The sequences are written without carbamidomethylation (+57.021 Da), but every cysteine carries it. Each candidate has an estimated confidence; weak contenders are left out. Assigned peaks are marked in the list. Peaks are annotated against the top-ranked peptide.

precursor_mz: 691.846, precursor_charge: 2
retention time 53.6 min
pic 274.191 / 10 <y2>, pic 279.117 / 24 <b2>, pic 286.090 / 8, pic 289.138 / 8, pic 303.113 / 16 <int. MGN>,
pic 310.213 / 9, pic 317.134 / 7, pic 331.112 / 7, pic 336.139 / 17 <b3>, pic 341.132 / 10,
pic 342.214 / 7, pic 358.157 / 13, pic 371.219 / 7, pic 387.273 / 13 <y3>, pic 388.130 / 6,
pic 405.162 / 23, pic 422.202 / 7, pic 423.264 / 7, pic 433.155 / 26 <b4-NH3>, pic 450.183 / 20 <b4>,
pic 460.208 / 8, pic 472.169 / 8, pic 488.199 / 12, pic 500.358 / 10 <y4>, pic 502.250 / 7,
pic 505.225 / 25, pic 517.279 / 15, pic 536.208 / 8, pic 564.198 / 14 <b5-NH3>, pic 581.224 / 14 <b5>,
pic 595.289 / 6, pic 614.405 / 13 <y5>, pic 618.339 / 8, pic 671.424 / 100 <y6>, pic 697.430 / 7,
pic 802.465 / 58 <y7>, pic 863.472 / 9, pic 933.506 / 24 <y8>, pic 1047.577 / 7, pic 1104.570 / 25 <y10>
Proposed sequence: FMGNMMGNLLVR
Conf.: 99%
Lower-ranked matches: none
Modifications: none
Bonds covered: 9 of 11
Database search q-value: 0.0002
Protein match: SEC7 domain-containing protein (LOC123425678, A0A8I7B2K7)
Residues the ladder does not order: F1-M2, V11-R12

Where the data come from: The sample material stems from Hordeum vulgare. The study characterises the proteome of barley mitotic metaphase chromosomes purified by flow cytometric sorting, testing several nuclease-assisted protein extraction and peptide fractionation protocols. Enrichment of chromosomal proteins was assessed against the original root-tip homogenate and the chromosome-depleted fraction. Conditions of this sample: strain: Morex. The proteins had been digested by trypsin. Measurements were performed with maXis as the instrument.